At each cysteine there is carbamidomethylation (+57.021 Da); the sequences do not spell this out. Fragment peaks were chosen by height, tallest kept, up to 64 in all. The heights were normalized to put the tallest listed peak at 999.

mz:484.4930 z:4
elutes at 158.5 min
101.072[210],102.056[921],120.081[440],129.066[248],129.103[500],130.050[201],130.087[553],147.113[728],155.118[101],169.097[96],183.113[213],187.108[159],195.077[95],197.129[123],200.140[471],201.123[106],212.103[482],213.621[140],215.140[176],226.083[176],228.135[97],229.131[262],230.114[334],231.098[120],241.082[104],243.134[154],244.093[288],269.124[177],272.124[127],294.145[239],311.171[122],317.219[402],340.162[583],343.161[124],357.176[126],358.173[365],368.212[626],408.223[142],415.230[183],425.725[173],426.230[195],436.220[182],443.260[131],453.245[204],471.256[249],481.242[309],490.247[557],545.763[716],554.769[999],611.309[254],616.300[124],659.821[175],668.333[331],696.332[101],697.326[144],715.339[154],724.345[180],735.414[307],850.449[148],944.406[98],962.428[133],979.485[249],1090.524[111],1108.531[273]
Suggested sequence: AGTQIENIEEDFRDGLK (prob. 0.80) or AGTQIENIEEDFRN[Deamidated]GLK (prob. 0.10)
Measured neutral mass: 1933.943 Da
Labelled peaks for the leading candidate:
- y(1), 147.113
- y(3), 317.219
- y(6), 735.414
- y(6)++, 368.212
- y(7), 850.449
- y(7)++, 425.725
- y(8), 979.485
- y(8)++, 490.247
- y(9), 1108.531
- y(9)++, 554.769
- y(10)++, 611.309
- y(11)++, 668.333
- b(2), 129.066
- b(3), 230.114
- b(4), 358.173
- b(5), 471.256
- y(1)-H2O, 129.103
- y(1)-NH3, 130.087
- y(8)-H2O++, 481.242
- y(9)-H2O, 1090.524
- y(9)-H2O++, 545.763
- y(11)-NH3++, 659.821
- y(12)-NH3++, 724.345
- b(3)-H2O, 212.103
- b(4)-H2O, 340.162
- b(5)-H2O, 453.245
- b(7)-H2O, 696.332
- a(2), 101.072
- a(5), 443.260
- internal-NI-CO, 200.140
- internal-IE-CO, 215.140
- internal-EN-H2O, 226.083
- internal-NI, 228.135
- internal-IE, 243.134
- internal-EN, 244.093
- internal-IEN, 357.176
- imm E, 102.056
- imm F, 120.081

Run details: Taxon: Homo sapiens. Sample details: material: colorectal tissue, microdissected cells (FFPE); clinical group: adenoma. Enzyme used for proteolysis: trypsin. Which fragmentation method? HCD.